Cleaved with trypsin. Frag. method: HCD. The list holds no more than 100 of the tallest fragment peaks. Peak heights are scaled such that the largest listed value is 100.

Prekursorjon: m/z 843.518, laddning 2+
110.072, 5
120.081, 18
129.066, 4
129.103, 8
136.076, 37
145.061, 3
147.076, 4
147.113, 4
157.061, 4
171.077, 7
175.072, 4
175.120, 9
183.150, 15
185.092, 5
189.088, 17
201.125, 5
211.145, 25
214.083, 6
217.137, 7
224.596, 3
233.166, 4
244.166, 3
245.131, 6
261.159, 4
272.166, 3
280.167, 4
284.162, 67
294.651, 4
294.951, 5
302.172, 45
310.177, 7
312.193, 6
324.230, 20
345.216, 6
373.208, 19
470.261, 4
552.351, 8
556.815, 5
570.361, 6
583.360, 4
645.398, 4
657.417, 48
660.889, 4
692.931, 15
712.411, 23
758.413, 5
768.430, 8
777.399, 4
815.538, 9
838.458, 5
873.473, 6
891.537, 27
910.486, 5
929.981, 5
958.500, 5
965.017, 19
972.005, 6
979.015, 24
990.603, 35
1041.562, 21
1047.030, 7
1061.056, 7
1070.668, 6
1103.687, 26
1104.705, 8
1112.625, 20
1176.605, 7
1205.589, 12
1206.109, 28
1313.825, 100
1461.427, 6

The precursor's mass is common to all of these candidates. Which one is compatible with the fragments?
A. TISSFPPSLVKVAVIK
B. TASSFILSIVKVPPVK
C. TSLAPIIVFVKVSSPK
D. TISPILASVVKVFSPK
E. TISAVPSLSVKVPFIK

C: TSLAPIIVFVKVSSPK. Series b and y, matched ions: 3 for A, 1 for B, 14 for C, 5 for D and 6 for E.

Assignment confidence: 99%
Annotation:
1313.83 y12
284.16 b3-H2O
657.42 y12(2+)
302.17 b3
990.60 y9
891.54 y8
1103.69 y10
211.15 PI internal
324.23 PII internal
373.21 b4
120.08 imm F
189.09 b2
183.15 PI-CO internal
692.93 y13(2+)
129.10 y1-H2O
552.35 y10(2+)
171.08 b2-H2O
345.22 a4
185.09 SP internal
201.13 SL internal
147.11 y1
470.26 b5
645.40 y6
175.07 SS internal
157.06 SS-H2O internal
147.08 SS-CO internal
244.17 y2